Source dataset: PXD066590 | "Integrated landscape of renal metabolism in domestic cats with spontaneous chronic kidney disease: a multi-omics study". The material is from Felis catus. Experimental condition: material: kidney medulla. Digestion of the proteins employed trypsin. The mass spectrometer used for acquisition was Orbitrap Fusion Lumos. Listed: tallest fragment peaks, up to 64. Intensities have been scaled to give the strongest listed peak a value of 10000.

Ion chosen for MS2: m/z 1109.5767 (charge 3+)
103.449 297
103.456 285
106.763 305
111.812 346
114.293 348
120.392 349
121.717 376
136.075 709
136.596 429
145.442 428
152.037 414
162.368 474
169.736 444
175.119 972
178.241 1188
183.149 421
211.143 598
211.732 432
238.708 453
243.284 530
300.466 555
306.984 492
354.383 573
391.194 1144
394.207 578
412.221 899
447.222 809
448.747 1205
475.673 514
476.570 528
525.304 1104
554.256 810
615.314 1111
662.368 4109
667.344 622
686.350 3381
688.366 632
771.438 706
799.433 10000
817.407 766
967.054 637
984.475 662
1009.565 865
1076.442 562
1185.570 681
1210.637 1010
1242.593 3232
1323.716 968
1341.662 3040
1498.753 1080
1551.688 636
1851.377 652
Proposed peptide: [TMT6plex]-GC[Carbamidomethyl]PAALPLSNLYETLGVVGSTTTQLYTDR
Confidence: 0.99
Elemental formula: C143[13C]4H237N36[15N]O48S
Calculated monoisotopic mass: 3325.7067 Da
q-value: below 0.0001
From protein: Transforming growth factor-beta-induced protein ig-h3 (TGFBI, A0ABI7XWC1)
Residues: 96-124
Species: Felis catus
Residues whose order the peaks leave open: G1-C2, P3-A4, P7-L8, S9-N10, Y12-V17, S20-Q24, T27-D28
Fragment ions: [(175.119, "y1"), (391.194, "y3"), (554.256, "y4"), (667.344, "y5"), (1185.570, "y10"), (1242.593, "y11"), (1341.662, "y12"), (447.222, "b2"), (615.314, "b4"), (686.350, "b5"), (799.433, "b6"), (1009.565, "b8"), (1210.637, "b10"), (1323.716, "b11"), (771.438, "a6"), (183.149, "internal LP-CO"), (211.143, "internal LP"), (412.221, "internal PLSN"), (525.304, "internal PLSNL"), (688.366, "internal PLSNLY"), (136.075, "Imm-Y")]